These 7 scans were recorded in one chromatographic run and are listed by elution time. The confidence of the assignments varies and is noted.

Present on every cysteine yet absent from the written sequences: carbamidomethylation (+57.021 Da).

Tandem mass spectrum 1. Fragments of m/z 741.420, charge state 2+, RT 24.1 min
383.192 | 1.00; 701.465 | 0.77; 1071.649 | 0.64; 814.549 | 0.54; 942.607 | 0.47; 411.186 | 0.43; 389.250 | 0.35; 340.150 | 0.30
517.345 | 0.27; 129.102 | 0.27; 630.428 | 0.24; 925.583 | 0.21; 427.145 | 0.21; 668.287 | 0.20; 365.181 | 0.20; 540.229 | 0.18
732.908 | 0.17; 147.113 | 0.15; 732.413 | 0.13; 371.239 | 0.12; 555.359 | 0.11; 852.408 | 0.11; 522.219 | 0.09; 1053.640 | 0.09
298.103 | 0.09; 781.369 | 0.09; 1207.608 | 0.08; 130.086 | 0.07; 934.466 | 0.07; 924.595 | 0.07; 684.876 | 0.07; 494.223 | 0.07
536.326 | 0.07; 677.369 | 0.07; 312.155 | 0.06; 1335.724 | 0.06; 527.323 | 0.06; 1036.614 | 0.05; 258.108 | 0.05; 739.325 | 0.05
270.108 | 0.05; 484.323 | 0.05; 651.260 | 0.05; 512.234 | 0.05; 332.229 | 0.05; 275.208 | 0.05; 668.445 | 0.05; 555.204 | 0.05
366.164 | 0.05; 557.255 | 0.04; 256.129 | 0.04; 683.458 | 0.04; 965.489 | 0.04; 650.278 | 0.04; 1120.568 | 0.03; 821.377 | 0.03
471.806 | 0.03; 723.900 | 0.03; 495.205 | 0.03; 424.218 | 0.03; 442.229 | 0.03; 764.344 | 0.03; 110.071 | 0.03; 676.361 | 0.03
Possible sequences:
1) LD[Dehydrated]EAEQLALKGGKK [0.40]
2) LD[Dehydrated]EAEQIALKGGKK [0.40]
3) LDE[Dehydrated]AEQLALKGGKK [0.05]
Observed mass: 1480.825 Da
Peak identities (first sequence): 147.113 -> y1; 275.208 -> y2; 332.229 -> y3; 389.250 -> y4; 517.345 -> y5; 630.428 -> y6; 701.465 -> y7; 814.549 -> y8; 942.607 -> y9; 471.806 -> y9 2+; 1071.649 -> y10; 536.326 -> y10 2+; 684.876 -> y13 2+; 340.150 -> b3; 411.186 -> b4; 540.229 -> b5; 668.287 -> b6; 781.369 -> b7; 852.408 -> b8; 965.489 -> b9; 1335.724 -> b13; 129.102 -> y1-H2O; 130.086 -> y1-NH3; 371.239 -> y4-H2O; 925.583 -> y9-NH3; 1053.640 -> y10-H2O; 527.323 -> y10-H2O 2+; 676.361 -> y13-NH3 2+; 522.219 -> b5-H2O; 650.278 -> b6-H2O; 651.260 -> b6-NH3; 764.344 -> b7-NH3; 312.155 -> a3; 383.192 -> a4; 512.234 -> a5; 732.413 -> p-H2O 2+; 732.908 -> p-NH3 2+; 258.108 -> int(EQ); 298.103 -> int(D[Dehydrated]EA); 427.145 -> int(D[Dehydrated]EAE); 442.229 -> int(AEQL)

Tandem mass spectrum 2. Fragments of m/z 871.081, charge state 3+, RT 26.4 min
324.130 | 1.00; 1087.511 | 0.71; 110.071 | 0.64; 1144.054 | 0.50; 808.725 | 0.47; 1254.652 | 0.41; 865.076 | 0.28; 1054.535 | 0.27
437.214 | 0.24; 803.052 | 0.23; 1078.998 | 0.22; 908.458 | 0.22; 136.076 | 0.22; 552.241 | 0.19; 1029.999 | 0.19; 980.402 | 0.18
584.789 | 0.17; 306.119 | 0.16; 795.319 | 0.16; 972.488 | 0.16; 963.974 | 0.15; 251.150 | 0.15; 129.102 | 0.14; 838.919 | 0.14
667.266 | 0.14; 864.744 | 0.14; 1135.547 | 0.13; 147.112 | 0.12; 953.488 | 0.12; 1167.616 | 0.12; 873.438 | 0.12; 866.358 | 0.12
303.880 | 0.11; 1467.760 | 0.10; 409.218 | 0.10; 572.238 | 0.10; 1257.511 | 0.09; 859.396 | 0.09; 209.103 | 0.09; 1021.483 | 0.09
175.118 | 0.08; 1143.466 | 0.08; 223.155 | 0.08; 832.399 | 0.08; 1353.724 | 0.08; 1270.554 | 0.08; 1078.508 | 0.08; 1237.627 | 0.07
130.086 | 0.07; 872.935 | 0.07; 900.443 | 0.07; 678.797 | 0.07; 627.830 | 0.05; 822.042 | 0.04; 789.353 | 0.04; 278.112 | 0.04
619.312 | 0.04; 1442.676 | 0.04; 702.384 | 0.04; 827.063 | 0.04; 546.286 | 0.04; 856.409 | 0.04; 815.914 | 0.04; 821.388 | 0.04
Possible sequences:
1) DAHLDDQANYNVSLTNHRGENVK via the M+1 peak [0.99]
Species: Homo sapiens
Observed mass: 2610.221 Da (M+1 peak)
Residues the ladder does not order: N16-H17, G19-V22
Peak identities: 147.112 -> y1; 546.286 -> y5; 702.384 -> y6; 953.488 -> y8; 1054.535 -> y9; 1167.616 -> y10; 1254.652 -> y11; 627.830 -> y11 2+; 1353.724 -> y12; 1467.760 -> y13; 815.914 -> y14 2+; 872.935 -> y15 2+; 908.458 -> y16 2+; 972.488 -> y17 2+; 1029.999 -> y18 2+; 1087.511 -> y19 2+; 1144.054 -> y20 2+; 808.725 -> y21 3+; 832.399 -> y22 3+; 324.130 -> b3; 437.214 -> b4; 552.241 -> b5; 667.266 -> b6; 795.319 -> b7; 866.358 -> b8; 980.402 -> b9; 1143.466 -> b10; 572.238 -> b10 2+; 1257.511 -> b11; 678.797 -> b12 2+; 129.102 -> y1-H2O; 130.086 -> y1-NH3; 1237.627 -> y11-NH3; 619.312 -> y11-NH3 2+; 963.974 -> y17-NH3 2+; 1021.483 -> y18-NH3 2+; 1078.508 -> y19-H2O 2+; 1078.998 -> y19-NH3 2+; 1135.547 -> y20-NH3 2+; 306.119 -> b3-H2O; 409.218 -> a4; 864.744 -> p-H2O 3+; 865.076 -> p-NH3 3+; 209.103 -> int(AH); 223.155 -> int(HL-CO); 251.150 -> int(HL); 278.112 -> int(NY); 110.071 -> Imm-H; 136.076 -> Imm-Y; 873.438 -> y15 2+ isotope

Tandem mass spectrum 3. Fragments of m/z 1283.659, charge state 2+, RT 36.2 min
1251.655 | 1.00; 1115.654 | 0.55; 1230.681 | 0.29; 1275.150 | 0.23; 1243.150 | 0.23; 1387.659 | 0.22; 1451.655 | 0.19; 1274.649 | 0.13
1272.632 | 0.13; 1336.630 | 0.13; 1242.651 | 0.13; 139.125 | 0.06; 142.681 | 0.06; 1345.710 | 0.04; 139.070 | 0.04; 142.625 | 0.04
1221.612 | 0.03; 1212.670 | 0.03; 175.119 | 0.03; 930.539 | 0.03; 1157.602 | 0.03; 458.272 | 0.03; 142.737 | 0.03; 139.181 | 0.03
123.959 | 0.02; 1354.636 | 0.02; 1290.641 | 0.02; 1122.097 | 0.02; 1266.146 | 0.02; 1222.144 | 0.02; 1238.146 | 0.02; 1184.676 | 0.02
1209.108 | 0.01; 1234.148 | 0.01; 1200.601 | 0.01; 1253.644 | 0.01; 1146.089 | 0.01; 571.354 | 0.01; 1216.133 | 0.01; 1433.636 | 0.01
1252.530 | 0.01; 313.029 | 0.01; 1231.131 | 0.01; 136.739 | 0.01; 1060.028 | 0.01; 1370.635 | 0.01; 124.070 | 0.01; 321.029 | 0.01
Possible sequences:
1) KM[Oxidation]NLGVGAYRDDN[Deamidated]GKPYVLPSVR [0.90]
Species: Homo sapiens
Observed mass: 2565.303 Da
Residues the ladder does not order: K1-M2, N3-D11, G14-K15, P16-V18, P20-V22
Peak identities: 175.119 -> y1; 458.272 -> y4; 571.354 -> y5; 930.539 -> y8; 1115.654 -> y10; 1230.681 -> y11; 1345.710 -> y12; 1146.089 -> y21 2+; 1221.612 -> b11; 1336.630 -> b12; 1451.655 -> b13; 1212.670 -> y11-H2O; 1157.602 -> b11-CH4SO; 1272.632 -> b12-CH4SO; 1387.659 -> b13-CH4SO; 1433.636 -> b13-H2O; 1251.655 -> p-CH4SO 2+; 1274.649 -> p-H2O 2+; 1275.150 -> p-NH3 2+

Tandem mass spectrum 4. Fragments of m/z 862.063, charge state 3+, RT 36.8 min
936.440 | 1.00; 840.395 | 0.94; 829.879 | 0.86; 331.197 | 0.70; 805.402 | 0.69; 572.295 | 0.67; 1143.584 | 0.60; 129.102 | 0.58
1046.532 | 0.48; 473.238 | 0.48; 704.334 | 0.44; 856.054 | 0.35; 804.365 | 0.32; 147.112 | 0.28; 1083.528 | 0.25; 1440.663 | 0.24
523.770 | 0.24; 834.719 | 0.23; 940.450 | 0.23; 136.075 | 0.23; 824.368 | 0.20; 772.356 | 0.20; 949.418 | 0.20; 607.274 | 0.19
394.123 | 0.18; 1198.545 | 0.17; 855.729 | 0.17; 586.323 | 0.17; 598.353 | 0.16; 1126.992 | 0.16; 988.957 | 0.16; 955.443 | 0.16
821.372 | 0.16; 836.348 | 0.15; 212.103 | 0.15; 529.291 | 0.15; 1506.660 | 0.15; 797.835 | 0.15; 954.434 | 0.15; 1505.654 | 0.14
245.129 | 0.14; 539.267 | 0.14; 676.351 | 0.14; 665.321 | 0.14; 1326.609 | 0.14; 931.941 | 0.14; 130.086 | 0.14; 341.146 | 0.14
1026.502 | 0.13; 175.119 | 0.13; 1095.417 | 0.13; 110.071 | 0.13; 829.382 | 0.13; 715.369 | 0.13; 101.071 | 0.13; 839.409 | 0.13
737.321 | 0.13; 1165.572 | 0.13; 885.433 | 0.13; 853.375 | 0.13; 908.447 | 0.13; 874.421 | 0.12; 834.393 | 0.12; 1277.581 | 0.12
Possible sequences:
1) LRCVFEMPNENDKLNDM[Oxidation]EPSK via the M+2 peak [0.75]
2) LRCVFEMPN[Deamidated]ENDKLNDM[Oxidation]EPSK via the M+1 peak [0.15]
Deamidation and a 13C precursor both add about 1 Da.
Species: Homo sapiens
Observed mass: 2583.167 Da (M+2 peak)
Peak identities (first sequence): 147.112 -> y1; 331.197 -> y3; 607.274 -> y5; 836.348 -> y7; 949.418 -> y8; 539.267 -> y9 2+; 529.291 -> b4; 676.351 -> b5; 805.402 -> b6; 936.440 -> b7; 1505.654 -> b12; 129.102 -> y1-H2O; 130.086 -> y1-NH3; 885.433 -> y8-CH4SO; 908.447 -> a7; 341.146 -> int(PNE); 1506.660 -> b12 isotope

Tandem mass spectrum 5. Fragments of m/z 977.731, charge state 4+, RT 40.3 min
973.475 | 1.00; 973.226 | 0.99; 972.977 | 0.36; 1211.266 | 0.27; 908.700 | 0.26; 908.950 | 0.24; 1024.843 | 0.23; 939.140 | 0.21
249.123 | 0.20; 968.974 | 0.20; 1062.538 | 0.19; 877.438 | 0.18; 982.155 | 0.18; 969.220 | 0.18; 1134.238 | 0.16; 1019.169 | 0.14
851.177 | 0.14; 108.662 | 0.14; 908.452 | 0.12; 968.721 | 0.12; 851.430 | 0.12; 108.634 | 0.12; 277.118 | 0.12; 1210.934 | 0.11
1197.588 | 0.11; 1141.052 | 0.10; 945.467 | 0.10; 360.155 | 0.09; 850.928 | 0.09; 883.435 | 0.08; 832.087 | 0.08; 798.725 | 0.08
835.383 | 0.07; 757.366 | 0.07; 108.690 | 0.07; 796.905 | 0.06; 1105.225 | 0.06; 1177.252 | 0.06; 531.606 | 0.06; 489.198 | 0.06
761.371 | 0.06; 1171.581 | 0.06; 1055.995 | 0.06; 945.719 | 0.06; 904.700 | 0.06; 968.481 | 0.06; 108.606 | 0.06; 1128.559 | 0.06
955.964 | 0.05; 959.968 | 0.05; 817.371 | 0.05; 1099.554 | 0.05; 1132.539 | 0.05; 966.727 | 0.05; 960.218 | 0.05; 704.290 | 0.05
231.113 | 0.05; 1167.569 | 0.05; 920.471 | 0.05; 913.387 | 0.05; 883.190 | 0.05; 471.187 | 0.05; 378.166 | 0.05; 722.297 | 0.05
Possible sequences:
1) EFTESQLQEGKHVIGLQM[Oxidation]GSNR[Methyl]GASQAGMTGYGRPR [0.10]
2) EFTESQLQEGKHVIGLQMGSNRGASQAGM[Oxidation]TGYGR[Methyl]PR [0.10]
3) EFTESQLQEGKHVIGLQMGSNR[Methyl]GASQAGM[Oxidation]TGYGRPR [0.10]
The peaks do not settle the modification site.
Observed mass: 3906.895 Da
Peak identities (first sequence): 761.371 -> y22 3+; 832.087 -> y24 3+; 920.471 -> y26 3+; 883.435 -> y33 4+; 1211.266 -> y34 3+; 908.700 -> y34 4+; 945.467 -> y35 4+; 277.118 -> b2; 378.166 -> b3; 722.297 -> b6; 835.383 -> b7; 757.366 -> b13 2+; 1132.539 -> y22-H2O 2+; 360.155 -> b3-H2O; 489.198 -> b4-H2O; 704.290 -> b6-H2O; 817.371 -> b7-H2O; 249.123 -> a2; 973.226 -> p-H2O 4+; 973.475 -> p-NH3 4+; 908.950 -> y34 4+ isotope; 945.719 -> y35 4+ isotope

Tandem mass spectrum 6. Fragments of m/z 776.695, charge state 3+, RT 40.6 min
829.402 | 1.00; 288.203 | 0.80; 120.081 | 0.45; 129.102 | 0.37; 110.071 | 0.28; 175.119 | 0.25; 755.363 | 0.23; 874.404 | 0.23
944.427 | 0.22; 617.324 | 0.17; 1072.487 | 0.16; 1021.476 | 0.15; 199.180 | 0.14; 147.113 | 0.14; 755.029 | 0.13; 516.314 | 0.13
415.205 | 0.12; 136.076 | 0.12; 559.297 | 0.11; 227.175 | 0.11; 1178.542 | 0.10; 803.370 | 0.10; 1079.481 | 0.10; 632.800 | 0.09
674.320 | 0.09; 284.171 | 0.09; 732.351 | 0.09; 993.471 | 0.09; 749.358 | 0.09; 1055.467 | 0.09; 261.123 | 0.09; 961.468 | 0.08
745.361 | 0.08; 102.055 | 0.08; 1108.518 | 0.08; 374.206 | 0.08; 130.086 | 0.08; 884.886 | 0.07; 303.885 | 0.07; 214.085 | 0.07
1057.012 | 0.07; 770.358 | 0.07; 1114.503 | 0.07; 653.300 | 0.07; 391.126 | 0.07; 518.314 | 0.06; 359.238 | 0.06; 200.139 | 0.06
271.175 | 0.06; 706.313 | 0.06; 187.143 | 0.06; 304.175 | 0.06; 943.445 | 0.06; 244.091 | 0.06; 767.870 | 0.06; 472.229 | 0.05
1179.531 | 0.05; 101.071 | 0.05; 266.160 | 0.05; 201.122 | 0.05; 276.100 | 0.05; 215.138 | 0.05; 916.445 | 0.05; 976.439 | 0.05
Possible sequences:
1) RFPSQEEFKDM[Oxidation]IEDAGFHK via the M+1 peak [0.99]
Species: Homo sapiens
Observed mass: 2327.063 Da (M+1 peak)
Residues the ladder does not order: R1-F2, S4-E6, K9-D10, A15-F17
Peak identities: 147.113 -> y1; 284.171 -> y2; 559.297 -> y5; 674.320 -> y6; 803.370 -> y7; 916.445 -> y8; 304.175 -> b2; 201.122 -> b3 2+; 745.361 -> b6; 874.404 -> b7; 1021.476 -> b8; 632.800 -> b10 2+; 706.313 -> b11 2+; 884.886 -> b14 2+; 129.102 -> y1-H2O; 130.086 -> y1-NH3; 266.160 -> y2-H2O; 993.471 -> a8; 755.029 -> p-CH4SO 3+; 770.358 -> p-H2O 3+; 244.091 -> int(DAG); 101.071 -> Imm-Q; 102.055 -> Imm-E; 110.071 -> Imm-H; 120.081 -> Imm-F; 755.363 -> p-CH4SO 3+ isotope

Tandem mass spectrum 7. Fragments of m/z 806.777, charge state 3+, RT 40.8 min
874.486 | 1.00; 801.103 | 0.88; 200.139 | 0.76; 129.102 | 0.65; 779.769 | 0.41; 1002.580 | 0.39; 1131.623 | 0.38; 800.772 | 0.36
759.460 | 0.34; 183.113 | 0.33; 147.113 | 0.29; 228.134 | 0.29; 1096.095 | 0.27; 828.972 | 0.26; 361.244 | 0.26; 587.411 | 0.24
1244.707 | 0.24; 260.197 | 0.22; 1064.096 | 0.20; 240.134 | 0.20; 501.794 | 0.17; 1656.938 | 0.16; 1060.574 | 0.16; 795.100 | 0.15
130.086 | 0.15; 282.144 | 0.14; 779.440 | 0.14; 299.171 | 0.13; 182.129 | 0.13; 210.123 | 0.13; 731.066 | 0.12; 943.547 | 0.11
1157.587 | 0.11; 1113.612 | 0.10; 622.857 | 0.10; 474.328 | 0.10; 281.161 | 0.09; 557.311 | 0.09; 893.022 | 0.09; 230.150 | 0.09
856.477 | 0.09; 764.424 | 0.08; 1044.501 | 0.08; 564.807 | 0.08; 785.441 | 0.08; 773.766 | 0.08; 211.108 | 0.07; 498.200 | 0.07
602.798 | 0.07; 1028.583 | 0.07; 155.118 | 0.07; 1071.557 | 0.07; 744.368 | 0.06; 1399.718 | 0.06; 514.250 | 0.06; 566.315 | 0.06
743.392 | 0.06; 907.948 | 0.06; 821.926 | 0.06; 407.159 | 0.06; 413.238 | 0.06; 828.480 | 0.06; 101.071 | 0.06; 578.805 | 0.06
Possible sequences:
1) QVASM[Oxidation]TKPTTIIEKN[Deamidated]GDILTLK [0.99]
Species: Homo sapiens
Observed mass: 2417.309 Da
Residues the ladder does not order: Q1-V2, S4-M5, P8-I11, G16-D17
Peak identities: 147.113 -> y1; 260.197 -> y2; 361.244 -> y3; 474.328 -> y4; 587.411 -> y5; 759.460 -> y7; 874.486 -> y8; 1002.580 -> y9; 501.794 -> y9 2+; 1131.623 -> y10; 566.315 -> y10 2+; 1244.707 -> y11; 622.857 -> y11 2+; 1656.938 -> y15; 828.972 -> y15 2+; 893.022 -> y16 2+; 943.547 -> y17 2+; 1060.574 -> y19 2+; 1096.095 -> y20 2+; 731.066 -> y20 3+; 228.134 -> b2; 299.171 -> b3; 129.102 -> y1-H2O; 130.086 -> y1-NH3; 856.477 -> y8-H2O; 1113.612 -> y10-H2O; 557.311 -> y10-H2O 2+; 1028.583 -> y19-CH4SO 2+; 1064.096 -> y20-CH4SO 2+; 210.123 -> b2-H2O; 211.108 -> b2-NH3; 281.161 -> b3-H2O; 282.144 -> b3-NH3; 744.368 -> b7-H2O; 1044.501 -> b10-NH3; 1157.587 -> b11-NH3; 578.805 -> b11-H2O 2+; 1399.718 -> b13-NH3; 821.926 -> b15-NH3 2+; 907.948 -> b17-NH3 2+; 1071.557 -> b20-NH3 2+; 101.071 -> a1; 200.139 -> a2; 785.441 -> p-CH4SO 3+; 800.772 -> p-H2O 3+; 801.103 -> p-NH3 3+; 230.150 -> int(TK); 407.159 -> int(ASM[Oxidation]T); 413.238 -> int(PTTI)

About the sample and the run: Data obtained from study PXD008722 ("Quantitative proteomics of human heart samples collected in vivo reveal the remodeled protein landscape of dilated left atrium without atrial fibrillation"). Organism(s): Homo sapiens. Digestion protease: trypsin. The measurements used Q Exactive as the mass spectrometer and HCD for fragmentation.